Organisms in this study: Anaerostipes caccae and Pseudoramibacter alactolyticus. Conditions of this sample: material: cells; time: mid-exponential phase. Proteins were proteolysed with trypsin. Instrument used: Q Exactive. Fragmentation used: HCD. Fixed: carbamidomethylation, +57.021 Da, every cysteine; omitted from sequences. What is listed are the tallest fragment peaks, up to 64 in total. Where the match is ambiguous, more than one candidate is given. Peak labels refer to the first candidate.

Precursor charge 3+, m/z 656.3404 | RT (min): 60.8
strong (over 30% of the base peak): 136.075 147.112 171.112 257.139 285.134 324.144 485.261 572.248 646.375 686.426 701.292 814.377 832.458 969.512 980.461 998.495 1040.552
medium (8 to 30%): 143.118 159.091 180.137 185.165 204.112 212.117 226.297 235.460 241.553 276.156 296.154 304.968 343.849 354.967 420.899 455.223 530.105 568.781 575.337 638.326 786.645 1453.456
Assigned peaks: y1 at 147.112 | immonium W at 159.091 | a2 at 257.139 | y2 at 276.156 | b2 at 285.134 | internal-HW at 324.144 | b8-H2O++ at 455.223 | y8++ at 485.261 | b5 at 572.248 | y5 at 575.337 | y6 at 646.375 | b6 at 701.292 | b7 at 814.377 | y7 at 832.458 | y8 at 969.512 | b9 at 998.495 | y9 at 1040.552
Likeliest peptide: HFTADELIAHWASLVEK, 99%
PTMs: none | Molecular formula: C91H135N23O26 | Error: +2.3 ppm | Bonds covered: 11 of 16 | Order not fixed by the main ion series: H1-F2, T3-D5, S13-V15